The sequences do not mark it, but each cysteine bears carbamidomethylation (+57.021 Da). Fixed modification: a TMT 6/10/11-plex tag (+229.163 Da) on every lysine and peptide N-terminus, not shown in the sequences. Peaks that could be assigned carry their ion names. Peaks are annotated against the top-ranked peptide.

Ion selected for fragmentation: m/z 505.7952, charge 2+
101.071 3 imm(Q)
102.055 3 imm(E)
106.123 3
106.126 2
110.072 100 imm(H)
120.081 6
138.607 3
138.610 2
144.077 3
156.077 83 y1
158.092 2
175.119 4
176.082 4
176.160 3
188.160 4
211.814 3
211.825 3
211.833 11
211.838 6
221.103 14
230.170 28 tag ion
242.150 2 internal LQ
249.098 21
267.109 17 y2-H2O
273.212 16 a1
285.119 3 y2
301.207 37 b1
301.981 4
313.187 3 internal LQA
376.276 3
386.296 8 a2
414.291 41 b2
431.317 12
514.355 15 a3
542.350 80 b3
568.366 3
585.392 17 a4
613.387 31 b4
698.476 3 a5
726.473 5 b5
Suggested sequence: ALQALEH
Posterior probability: 98%
PTMs: only the fixed ones
Molecular formula: C42[13C]4H76N11[15N]O13
Error: -0.1 ppm
Matched intensity: 81%
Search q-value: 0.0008
Protein: Small ribosomal subunit protein eS19A (RpS19a, P39018)
Location: 103-109
Taxon: Drosophila melanogaster
Precursor neutral mass: 1009.576 Da

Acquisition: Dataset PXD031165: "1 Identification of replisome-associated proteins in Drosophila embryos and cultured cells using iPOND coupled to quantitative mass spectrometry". Sampled organism(s): Drosophila melanogaster. The sample: material: whole embryos; time: 3-5 h after egg laying (post-MZT); extract: iPOND streptavidin pull-down of EdU-labelled nascent chromatin; multiplexed conditions: EdU pulse and thymidine chase replicates. Protease used: trypsin. The spectra were recorded with HCD fragmentation.